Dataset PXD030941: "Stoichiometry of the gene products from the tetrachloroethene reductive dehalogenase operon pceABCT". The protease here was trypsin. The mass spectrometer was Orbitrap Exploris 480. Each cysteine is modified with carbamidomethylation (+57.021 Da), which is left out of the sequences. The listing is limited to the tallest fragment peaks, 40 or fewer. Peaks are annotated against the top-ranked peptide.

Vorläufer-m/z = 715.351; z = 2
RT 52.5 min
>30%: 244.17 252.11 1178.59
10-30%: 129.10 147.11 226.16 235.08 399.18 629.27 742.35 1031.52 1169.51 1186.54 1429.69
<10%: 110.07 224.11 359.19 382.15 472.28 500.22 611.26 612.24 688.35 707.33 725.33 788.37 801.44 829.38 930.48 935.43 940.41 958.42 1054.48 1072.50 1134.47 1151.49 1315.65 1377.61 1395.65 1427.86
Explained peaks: 147.11 = y1 +K, 244.17 = y2 +P, 359.19 = y3 +D, 472.28 = y4 +I, 688.35 = y6 +SE, 801.44 = y7 +L, 930.48 = y8 +E, 1031.52 = y9 +T, 1178.59 = y10 +F, 1315.65 = y11 +H, 252.11 = b2 +NH, 399.18 = b3 +F, 500.22 = b4 +T, 629.27 = b5 +E, 742.35 = b6 +L, 829.38 = b7 +S, 958.42 = b8 +E, 1186.54 = b10 +ID, 129.10 = y1-18, 226.16 = y2-18, 235.08 = b2-17, 382.15 = b3-17, 611.26 = b5-18, 612.24 = b5-17, 725.33 = b6-17, 940.41 = b8-18, 1054.48 = b9-17, 1169.51 = b10-17, 224.11 = a2, 1429.69 = p, 110.07 = imm H
Peptide matches:
#1 NHFTELSEIDPK 99%
Modifications: none
Elemental formula: C63H96N16O22
Calculated mass: 1428.6885 Da
Bond coverage: 11 of 11
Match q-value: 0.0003
Order not shown by the fragments: none